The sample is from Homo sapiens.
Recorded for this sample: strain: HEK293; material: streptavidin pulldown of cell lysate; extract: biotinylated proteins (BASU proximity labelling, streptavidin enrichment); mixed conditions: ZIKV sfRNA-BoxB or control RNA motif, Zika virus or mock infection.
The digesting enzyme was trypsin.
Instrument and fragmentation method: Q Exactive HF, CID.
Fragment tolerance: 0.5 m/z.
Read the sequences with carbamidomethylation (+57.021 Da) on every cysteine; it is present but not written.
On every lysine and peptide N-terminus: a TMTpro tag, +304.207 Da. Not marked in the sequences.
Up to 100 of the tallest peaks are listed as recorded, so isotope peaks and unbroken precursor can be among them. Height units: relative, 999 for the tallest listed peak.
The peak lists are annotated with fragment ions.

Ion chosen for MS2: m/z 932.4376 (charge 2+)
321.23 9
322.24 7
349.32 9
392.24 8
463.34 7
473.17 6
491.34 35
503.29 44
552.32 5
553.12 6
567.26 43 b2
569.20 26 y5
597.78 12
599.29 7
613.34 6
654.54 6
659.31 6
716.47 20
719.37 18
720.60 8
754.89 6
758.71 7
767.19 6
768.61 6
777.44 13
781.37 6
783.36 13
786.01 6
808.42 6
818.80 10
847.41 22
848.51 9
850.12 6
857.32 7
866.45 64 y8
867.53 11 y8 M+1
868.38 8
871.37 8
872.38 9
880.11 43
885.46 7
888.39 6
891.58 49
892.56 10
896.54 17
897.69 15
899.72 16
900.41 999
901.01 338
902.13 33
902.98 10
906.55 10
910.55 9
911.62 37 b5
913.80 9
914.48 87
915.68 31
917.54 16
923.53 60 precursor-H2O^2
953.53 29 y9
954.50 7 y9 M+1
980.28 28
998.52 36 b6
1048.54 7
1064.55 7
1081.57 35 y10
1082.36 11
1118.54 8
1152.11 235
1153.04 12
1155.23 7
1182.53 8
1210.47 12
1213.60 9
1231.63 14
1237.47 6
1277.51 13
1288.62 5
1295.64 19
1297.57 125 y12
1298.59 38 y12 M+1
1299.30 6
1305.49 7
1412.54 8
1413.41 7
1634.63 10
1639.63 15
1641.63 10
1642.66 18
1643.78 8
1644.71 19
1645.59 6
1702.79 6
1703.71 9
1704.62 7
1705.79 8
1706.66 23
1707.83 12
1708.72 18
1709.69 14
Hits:
1) M[Oxidation]DSEQSPSIGYSSR | 0.90
Modified residues: oxidation on M1
Molecular formula: C70[13C]7H123N19[15N]2O30S
Explained intensity: 16%
Bonds covered: 5 of 13
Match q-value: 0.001
Taxon: Homo sapiens
Neutral mass: 1862.861 Da